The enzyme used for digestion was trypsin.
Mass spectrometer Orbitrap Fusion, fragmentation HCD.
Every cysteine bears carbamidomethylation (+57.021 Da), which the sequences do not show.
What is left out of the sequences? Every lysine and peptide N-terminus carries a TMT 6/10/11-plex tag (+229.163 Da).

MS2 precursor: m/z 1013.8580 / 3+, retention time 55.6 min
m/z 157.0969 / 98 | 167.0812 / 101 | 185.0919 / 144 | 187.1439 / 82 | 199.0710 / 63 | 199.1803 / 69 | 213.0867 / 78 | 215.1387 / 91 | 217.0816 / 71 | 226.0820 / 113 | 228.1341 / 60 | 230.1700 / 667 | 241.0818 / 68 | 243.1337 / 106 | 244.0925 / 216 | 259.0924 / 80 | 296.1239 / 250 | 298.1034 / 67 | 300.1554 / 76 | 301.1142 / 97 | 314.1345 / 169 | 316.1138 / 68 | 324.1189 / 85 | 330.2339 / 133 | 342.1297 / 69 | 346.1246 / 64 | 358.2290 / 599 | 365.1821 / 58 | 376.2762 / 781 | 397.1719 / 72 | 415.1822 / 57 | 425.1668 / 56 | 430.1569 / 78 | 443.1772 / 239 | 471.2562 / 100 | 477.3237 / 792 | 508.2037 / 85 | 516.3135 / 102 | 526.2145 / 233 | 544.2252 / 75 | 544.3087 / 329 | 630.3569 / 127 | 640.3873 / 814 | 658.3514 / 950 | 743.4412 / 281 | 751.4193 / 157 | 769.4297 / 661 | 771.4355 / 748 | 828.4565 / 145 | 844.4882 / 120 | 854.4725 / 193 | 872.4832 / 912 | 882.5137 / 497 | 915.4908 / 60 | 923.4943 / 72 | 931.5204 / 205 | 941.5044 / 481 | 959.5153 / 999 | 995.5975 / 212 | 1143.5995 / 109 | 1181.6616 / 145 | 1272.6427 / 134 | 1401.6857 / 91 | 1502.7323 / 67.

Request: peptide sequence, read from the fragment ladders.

Precursor record: m/z 1013.8580 | charge 3+ | neutral mass 3038.552 Da.

With water plus a proton (19.018) as the starting point, the y ladder from the C-terminus reads:
y1 376.2762: +357.2584 = K(+229.16)
y2 477.3237: +101.0475 = T
y3 640.3873: +163.0636 = Y
y4 769.4297: +129.0424 = E
y5 882.5137: +113.0840 = L/I
y6 995.5975: +113.0838 = L/I
y ion 1181.6616: +186.0641 = possibly W, or A + D, or E + G
The last y ion falls 1857.90 short of MH+, which corresponds to unidentified residues

From the N-terminus, the b series, with one proton (1.007) as its origin:
b1 358.2290: +357.2217 = Q with the terminal +229.16
b2 544.3087: +186.0797 = W
b3 658.3514: +114.0427 = N
b4 771.4355: +113.0841 = L/I
b5 872.4832: +101.0477 = T
b6 959.5153: +87.0321 = S
b8 1143.5995: +184.0842 = possibly P + S
b9 1272.6427: +129.0432 = E
b10 1401.6857: +129.0430 = E
b11 1502.7323: +101.0466 = T

Between the cleavages of b 1502.7323 and y 1181.6616, by the precursor mass: 356.17 = unidentified residues

Result: QWNLTS[184.0842]EET[356.17][186.0641]LLEYTK, incomplete where a mass is shown. L stands for leucine or isoleucine, which have the same mass.

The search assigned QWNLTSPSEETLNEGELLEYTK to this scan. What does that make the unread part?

- PS: calculated 184.085, observed 184.0842
- LNE: calculated 356.170, observed 356.17
- GE: calculated 186.064, observed 186.0641
The peptide's calculated mass is 3038.549 Da.

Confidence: 99%
Identified fragments: {"y1+ +K": 376.2762, "y2+ +T": 477.3237, "y3+ +Y": 640.3873, "y4+ +E": 769.4297, "y5+ +L": 882.5137, "y6+ +L": 995.5975, "y8+ +GE": 1181.6616, "b1+ +Q": 358.2290, "b2+ +W": 544.3087, "b3+ +N": 658.3514, "b4+ +L": 771.4355, "b5+ +T": 872.4832, "b6+ +S": 959.5153, "b8+ +PS": 1143.5995, "b9+ +E": 1272.6427, "b10+ +E": 1401.6857, "b11+ +T": 1502.7323, "y4-H2O+": 751.4193, "b5-H2O+": 854.4725, "b6-H2O+": 941.5044, "a1+": 330.2339, "a2+": 516.3135, "a3+": 630.3569, "a4+": 743.4412, "a5+": 844.4882, "a6+": 931.5204, "internal SP-CO": 157.0969, "internal SP-H2O": 167.0812, "internal SP": 185.0919, "internal LT-CO": 187.1439, "internal SE-H2O": 199.0710, "internal LT": 215.1387, "internal SE": 217.0816, "internal NE-H2O": 226.0820, "internal NL": 228.1341, "internal EE-H2O": 241.0818, "internal EL": 243.1337, "internal NE": 244.0925, "internal EE": 259.0924, "internal PSE-H2O": 296.1239, "internal EGE-H2O": 298.1034, "internal GEL": 300.1554, "internal NEG": 301.1142, "internal PSE": 314.1345, "internal EGE": 316.1138, "internal SEE": 346.1246, "internal NEGE": 430.1569, "internal PSEE": 443.1772, "internal PSEET": 544.2252, "tag ion": 230.1700}